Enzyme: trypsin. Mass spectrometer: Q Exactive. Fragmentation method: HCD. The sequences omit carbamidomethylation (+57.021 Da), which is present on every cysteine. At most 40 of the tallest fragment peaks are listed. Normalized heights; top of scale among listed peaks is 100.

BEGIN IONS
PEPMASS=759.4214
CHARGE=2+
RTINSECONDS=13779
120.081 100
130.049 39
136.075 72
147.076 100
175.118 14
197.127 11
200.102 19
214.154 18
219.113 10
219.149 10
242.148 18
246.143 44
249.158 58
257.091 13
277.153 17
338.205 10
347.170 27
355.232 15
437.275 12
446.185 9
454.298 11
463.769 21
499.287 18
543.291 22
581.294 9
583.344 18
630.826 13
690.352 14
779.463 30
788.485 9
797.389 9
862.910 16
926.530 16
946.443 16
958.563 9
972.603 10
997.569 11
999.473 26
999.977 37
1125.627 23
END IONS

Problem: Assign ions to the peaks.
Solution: 147.076: y1 | 246.143: y2 | 242.148: b2 | 355.232: b3 | 454.298: b4 | 583.344: b5 | 779.463: b7 | 926.530: b8 | 997.569: b9 | 1125.627: b10 | 130.049: y1-NH3 | 338.205: b3-NH3 | 437.275: b4-NH3 | 214.154: a2 | 197.127: int PV | 200.102: int AQ | 219.113: int FA | 347.170: int FAQ | 543.291: int PVFAQ | 120.081: imm(F)

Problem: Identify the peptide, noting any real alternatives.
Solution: QILVEPVFAQFVQ (near certain)

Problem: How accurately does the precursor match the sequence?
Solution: Theoretical m/z 759.4218; mass error -0.5 ppm.

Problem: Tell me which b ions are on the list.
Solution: b2, b3, b4, b5, b7, b8, b9 and b10.